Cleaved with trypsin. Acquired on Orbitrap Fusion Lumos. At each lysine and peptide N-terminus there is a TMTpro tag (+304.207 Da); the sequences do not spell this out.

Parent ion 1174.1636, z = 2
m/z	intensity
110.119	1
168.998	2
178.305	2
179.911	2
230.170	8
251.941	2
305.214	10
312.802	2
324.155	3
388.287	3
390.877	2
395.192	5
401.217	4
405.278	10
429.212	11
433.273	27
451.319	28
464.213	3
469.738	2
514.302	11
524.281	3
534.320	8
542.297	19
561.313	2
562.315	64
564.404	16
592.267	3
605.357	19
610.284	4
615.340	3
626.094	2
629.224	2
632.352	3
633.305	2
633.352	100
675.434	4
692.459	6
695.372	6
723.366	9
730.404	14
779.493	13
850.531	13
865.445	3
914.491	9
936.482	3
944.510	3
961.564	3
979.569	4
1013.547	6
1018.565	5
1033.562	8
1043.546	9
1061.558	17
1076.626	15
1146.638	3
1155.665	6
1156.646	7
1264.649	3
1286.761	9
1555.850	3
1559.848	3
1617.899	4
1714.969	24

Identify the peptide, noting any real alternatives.
QEAPPSFLPPEASQLK (prob. 0.99)

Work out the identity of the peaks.
451.319 y1 | 564.404 y2 | 692.459 y3 | 779.493 y4 | 850.531 y5 | 979.569 y6 | 1076.626 y7 | 1286.761 y9 | 1714.969 y13 | 433.273 b1 | 562.315 b2 | 633.352 b3 | 730.404 b4 | 914.491 b6 | 1061.558 b7 | 675.434 y3-NH3 | 961.564 y6-H2O | 1155.665 y8-H2O | 615.340 b3-H2O | 1043.546 b7-H2O | 405.278 a1 | 534.320 a2 | 605.357 a3 | 1033.562 a7 | 324.155 int(PPE) | 395.192 int(EAPP) | 429.212 int(PPSF) | 542.297 int(PPSFL) | 610.284 int(PPEASQ) | 305.214 cleaved tag